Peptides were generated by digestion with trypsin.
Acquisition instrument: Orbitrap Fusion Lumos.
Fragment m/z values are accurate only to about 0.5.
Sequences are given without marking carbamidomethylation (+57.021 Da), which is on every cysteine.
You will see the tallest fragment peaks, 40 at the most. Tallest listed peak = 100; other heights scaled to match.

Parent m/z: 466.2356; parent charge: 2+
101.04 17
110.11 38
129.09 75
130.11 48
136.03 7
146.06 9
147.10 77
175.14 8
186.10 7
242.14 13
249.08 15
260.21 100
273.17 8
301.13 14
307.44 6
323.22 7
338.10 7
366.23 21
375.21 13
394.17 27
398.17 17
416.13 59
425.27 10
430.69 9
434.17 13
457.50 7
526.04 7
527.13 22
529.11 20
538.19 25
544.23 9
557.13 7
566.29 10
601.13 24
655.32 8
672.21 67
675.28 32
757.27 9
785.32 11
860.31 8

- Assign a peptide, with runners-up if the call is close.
  AGQHYDLK
ID confidence: confident, 99%

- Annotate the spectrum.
  101.04 [a2]; 110.11 [imm. H]; 129.09 [b2]; 136.03 [imm. Y]; 147.10 [y1]; 242.14 [y2-18]; 260.21 [y2]; 338.10 [y5^2]; 375.21 [y3]; 394.17 [b4]; 430.69 [y7^2]; 538.19 [y4]; 557.13 [b5]; 655.32 [b6-17]; 672.21 [b6]; 675.28 [y5]; 785.32 [b7]; 860.31 [y7]